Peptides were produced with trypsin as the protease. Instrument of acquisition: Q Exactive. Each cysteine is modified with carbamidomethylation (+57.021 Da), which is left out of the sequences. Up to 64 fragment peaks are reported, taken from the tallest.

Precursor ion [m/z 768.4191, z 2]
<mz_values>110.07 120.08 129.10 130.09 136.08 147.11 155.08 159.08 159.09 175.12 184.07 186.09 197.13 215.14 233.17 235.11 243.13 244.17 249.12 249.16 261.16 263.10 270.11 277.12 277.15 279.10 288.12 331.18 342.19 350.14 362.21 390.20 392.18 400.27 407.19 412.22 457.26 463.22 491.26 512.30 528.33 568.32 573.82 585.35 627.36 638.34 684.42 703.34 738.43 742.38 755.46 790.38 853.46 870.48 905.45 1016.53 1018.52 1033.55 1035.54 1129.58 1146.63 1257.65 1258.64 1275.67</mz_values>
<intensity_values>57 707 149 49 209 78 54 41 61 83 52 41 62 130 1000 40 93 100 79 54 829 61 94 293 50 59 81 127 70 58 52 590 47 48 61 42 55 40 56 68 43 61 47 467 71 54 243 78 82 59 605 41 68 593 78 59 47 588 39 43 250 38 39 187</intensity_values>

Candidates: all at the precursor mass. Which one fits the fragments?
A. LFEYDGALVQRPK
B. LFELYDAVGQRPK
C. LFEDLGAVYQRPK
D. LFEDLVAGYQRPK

B, which is LFELYDAVGQRPK.

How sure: secure
Peak labels:
147.11 → y1
244.17 → y2
400.27 → y3
528.33 → y4
585.35 → y5
684.42 → y6
755.46 → y7
870.48 → y8
1033.55 → y9
1146.63 → y10
573.82 → y10^2
1275.67 → y11
638.34 → y11^2
261.16 → b2
390.20 → b3
129.10 → y1-H2O
130.09 → y1-NH3
568.32 → y5-NH3
738.43 → y7-NH3
853.46 → y8-NH3
1258.64 → y11-NH3
233.17 → a2
362.21 → a3
186.09 → int. GQ
215.14 → int. EL-CO
243.13 → int. EL
249.12 → int. FE-CO
249.16 → int. LY-CO
277.12 → int. FE
277.15 → int. LY
279.10 → int. YD
342.19 → int. GQR
350.14 → int. YDA
392.18 → int. LYD
463.22 → int. LYDA
120.08 → immonium F
136.08 → immonium Y